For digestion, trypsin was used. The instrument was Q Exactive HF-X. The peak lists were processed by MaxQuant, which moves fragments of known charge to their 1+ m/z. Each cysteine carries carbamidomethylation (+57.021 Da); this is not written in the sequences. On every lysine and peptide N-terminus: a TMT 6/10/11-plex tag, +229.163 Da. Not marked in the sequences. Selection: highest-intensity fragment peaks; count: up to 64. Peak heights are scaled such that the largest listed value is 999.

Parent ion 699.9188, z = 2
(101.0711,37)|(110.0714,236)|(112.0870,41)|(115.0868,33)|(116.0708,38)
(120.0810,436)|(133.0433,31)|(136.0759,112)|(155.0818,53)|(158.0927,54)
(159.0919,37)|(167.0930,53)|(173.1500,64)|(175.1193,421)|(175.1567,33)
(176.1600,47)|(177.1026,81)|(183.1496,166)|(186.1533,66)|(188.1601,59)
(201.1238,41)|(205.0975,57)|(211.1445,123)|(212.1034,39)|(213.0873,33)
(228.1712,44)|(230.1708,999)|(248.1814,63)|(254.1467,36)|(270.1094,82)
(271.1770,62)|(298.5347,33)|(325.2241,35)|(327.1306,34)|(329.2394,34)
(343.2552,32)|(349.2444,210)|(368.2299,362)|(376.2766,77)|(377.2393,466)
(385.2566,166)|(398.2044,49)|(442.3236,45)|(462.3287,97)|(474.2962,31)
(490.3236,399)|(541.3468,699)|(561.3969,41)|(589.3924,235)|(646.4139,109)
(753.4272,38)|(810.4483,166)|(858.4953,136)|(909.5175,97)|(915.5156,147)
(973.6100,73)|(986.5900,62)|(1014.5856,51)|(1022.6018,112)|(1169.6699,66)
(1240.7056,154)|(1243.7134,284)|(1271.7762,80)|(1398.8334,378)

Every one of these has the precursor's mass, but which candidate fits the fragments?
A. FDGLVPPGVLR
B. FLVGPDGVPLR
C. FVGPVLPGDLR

B, namely FLVGPDGVPLR.

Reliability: 99%
Explained peaks: 175.1193: y1, 385.2566: y3, 541.3468: y5, 271.1770: y5 2+, 753.4272: y7, 810.4483: y8, 909.5175: y9, 1022.6018: y10, 377.2393: b1, 490.3236: b2, 589.3924: b3, 646.4139: b4, 858.4953: b6, 915.5156: b7, 1014.5856: b8, 158.0927: y1-NH3, 368.2299: y3-NH3, 349.2444: a1, 462.3287: a2, 561.3969: a3, 986.5900: a8, 1398.8334: p, 155.0818: GP internal, 183.1496: PL-CO internal, 211.1445: PL internal, 213.0873: PD internal, 270.1094: GPD internal, 327.1306: GPDG internal, 112.0870: R-NH3 immonium, 120.0810: F immonium, 230.1708: whole tag